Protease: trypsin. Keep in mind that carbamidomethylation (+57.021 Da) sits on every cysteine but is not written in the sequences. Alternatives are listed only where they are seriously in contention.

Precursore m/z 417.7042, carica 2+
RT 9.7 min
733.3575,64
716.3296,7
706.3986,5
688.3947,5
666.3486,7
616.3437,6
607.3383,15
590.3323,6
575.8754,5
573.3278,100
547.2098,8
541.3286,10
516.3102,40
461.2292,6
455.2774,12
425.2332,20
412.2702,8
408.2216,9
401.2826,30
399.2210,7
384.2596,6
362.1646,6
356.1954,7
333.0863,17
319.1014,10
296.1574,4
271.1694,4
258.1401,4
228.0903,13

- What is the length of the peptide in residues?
  7 residues long.

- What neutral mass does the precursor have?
  833.394 Da. Working: subtract the proton mass 1.00728 from the m/z, then multiply by 2.

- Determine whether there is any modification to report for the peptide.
  None to report.

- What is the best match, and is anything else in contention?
  TCGDILR [firm, 99%]

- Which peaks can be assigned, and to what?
  573.3278 y5, 733.3575 y6, 516.3102 y4, 401.2826 y3, 319.1014 b3, 547.2098 b5, 399.2210 GDIL internal, 716.3296 y6-NH3, 384.2596 y3-NH3, 271.1694 y2-NH3